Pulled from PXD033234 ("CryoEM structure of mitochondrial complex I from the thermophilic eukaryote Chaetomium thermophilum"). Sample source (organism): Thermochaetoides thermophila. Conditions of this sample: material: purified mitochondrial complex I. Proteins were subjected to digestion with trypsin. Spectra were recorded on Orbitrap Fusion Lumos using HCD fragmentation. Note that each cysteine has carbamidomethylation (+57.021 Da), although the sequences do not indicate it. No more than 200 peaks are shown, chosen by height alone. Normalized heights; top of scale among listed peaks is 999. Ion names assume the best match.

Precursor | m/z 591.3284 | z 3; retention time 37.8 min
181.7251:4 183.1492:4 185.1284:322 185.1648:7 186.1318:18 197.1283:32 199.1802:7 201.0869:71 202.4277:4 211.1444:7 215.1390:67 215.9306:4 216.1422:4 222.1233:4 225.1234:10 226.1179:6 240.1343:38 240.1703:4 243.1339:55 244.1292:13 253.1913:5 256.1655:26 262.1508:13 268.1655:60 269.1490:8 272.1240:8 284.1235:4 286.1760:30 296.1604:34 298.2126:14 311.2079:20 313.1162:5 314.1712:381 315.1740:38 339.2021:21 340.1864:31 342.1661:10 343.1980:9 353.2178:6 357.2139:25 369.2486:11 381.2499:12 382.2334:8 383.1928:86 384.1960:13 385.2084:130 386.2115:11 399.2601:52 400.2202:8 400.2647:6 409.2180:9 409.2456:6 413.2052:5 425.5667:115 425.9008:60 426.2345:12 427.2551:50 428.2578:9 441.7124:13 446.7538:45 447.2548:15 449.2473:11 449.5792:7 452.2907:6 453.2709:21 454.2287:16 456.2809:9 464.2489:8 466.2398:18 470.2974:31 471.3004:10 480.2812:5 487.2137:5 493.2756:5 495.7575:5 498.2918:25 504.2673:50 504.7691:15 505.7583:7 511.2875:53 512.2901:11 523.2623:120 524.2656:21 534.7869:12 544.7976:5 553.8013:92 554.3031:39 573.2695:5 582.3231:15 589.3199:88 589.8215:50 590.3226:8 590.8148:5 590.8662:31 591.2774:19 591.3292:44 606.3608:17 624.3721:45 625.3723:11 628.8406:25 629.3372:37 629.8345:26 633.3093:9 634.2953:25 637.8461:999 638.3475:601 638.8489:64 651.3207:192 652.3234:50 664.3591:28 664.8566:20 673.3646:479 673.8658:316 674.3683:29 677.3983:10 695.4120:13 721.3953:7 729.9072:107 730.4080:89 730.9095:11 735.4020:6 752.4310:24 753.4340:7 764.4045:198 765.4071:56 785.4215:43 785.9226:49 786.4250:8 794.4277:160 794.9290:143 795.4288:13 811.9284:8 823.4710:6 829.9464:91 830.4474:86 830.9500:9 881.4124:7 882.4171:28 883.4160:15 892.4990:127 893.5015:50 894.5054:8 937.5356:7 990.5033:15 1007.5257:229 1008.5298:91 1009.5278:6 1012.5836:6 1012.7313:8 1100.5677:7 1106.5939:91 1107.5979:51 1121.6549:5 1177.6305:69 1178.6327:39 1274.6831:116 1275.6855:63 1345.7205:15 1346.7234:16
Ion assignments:
ion	m/z
b2	185.1284
b2 iso1	186.1318
int AE	201.0869
int EI-CO	215.1390
int EI-CO iso1	216.1422
int EI-H2O	225.1234
int APA	240.1343
int EI	243.1339
int DK	244.1292
y2	262.1508
int PAV	268.1655
a3	286.1760
b3-H2O	296.1604
b3	314.1712
b3 iso1	315.1740
int APAV	339.2021
int VDK	343.1980
int IAPA	353.2178
int DKI	357.2139
int PAVD	383.1928
int PAVD iso1	384.1960
int AEIA	385.2084
int AEIA iso1	386.2115
a4	399.2601
a4 iso1	400.2647
y3	409.2180
b4-H2O	409.2456
b4	427.2551
b4 iso1	428.2578
y8^2	446.7538
y8^2 iso1	447.2548
int VDKI	456.2809
y4	466.2398
a5	470.2974
a5 iso1	471.3004
b5-H2O	480.2812
y9-NH3^2	495.7575
b5	498.2918
y9^2	504.2673
y9^2 iso1	504.7691
int PAVDK	511.2875
int PAVDK iso1	512.2901
y5	523.2623
y5 iso1	524.2656
y10-H2O^2	544.7976
y10^2	553.8013
y10^2 iso1	554.3031
y11^2	589.3199
y11^2 iso1	589.8215
y11^2 iso2	590.3226
precursor^3	591.3292
int PAVDKI	624.3721
int PAVDKI iso1	625.3723
y12-H2O^2	628.8406
y12-NH3^2	629.3372
y12-NH3^2 iso1	629.8345
y6-H2O	633.3093
y6-NH3	634.2953
y12^2	637.8461
y12^2 iso1	638.3475
y12^2 iso2	638.8489
y6	651.3207
y6 iso1	652.3234
y13-H2O^2	664.3591
y13-H2O^2 iso1	664.8566
y13^2	673.3646
y13^2 iso1	673.8658
y13^2 iso2	674.3683
y14-NH3^2	721.3953
y14^2	729.9072
y14^2 iso1	730.4080
y14^2 iso2	730.9095
y7	764.4045
y7 iso1	765.4071
y15-H2O^2	785.4215
y15-H2O^2 iso1	785.9226
y15-H2O^2 iso2	786.4250
y15^2	794.4277
y15^2 iso1	794.9290
y15^2 iso2	795.4288
y16^2	829.9464
y16^2 iso1	830.4474
y16^2 iso2	830.9500
y8	892.4990
y8 iso1	893.5015
y8 iso2	894.5054
y9-NH3	990.5033
y9	1007.5257
y9 iso1	1008.5298
y9 iso2	1009.5278
y10	1106.5939
y10 iso1	1107.5979
b11	1121.6549
y11	1177.6305
y11 iso1	1178.6327
y12	1274.6831
y12 iso1	1275.6855
y13	1345.7205
b14-NH3	1346.7234
Candidates: {"LAEIAPAVDKIQGGFSR": "99%"}
Elemental formula: C79H130N22O24
Calculated mass: 1770.9628 Da
Intensity explained: 90%
Bonds covered: 15 of 16
From protein: Putative rho-GTPase-activating protein (CTHT_0029220, G0S834)
Organism: Chaetomium thermophilum
Order taken from the database: S16-R17